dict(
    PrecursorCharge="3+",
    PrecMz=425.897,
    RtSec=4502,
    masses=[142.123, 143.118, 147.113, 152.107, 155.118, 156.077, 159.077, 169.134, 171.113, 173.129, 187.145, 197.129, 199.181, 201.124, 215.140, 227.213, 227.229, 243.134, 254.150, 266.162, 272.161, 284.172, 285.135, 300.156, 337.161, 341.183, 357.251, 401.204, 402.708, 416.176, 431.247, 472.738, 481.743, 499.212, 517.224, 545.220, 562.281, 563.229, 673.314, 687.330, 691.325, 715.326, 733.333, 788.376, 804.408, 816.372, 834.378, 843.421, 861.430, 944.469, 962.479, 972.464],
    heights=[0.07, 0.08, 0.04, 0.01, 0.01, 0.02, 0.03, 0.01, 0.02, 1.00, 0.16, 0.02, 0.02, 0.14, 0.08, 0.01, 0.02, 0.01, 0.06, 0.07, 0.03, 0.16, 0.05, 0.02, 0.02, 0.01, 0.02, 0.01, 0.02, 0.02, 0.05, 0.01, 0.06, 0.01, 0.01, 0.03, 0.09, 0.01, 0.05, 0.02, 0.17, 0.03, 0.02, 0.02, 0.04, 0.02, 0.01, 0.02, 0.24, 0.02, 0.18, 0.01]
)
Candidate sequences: {"SIITGIEMFHK": "secure"}
Molecular formula: C58H94N14O16S; Monoisotopic mass: 1274.6693 Da; Backbone bonds with an ion: 8 of 10; Protein match: Elongation factor Tu (tufm, Q5BJ17); Protein's organism: Danio rerio; Residues whose order the peaks leave open: S1-I2, M8-F9
Annotation:
  143.118 int GI-CO
  147.113 y1
  159.077 int TG
  171.113 int GI
  173.129 a2
  187.145 int IT-CO
  197.129 int IT-H2O
  201.124 b2
  215.140 int IT
  243.134 int IE
  254.150 int ITG-H2O
  266.162 y2-H2O
  272.161 int ITG
  284.172 y2
  285.135 int FH
  300.156 int GIE
  337.161 y5-H2O 2+
  401.204 int TGIE
  402.708 y6 2+
  416.176 int MFH
  472.738 y8-H2O 2+
  481.743 y8 2+
  545.220 int EMFH
  562.281 y4
  673.314 y5-H2O
  691.325 y5
  804.408 y6
  843.421 y7-H2O
  861.430 y7
  944.469 y8-H2O
  962.479 y8

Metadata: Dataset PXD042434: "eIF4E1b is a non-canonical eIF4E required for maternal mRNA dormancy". The biological source of the sample is Danio rerio. Digestion enzyme: trypsin. The method of fragmentation was HCD.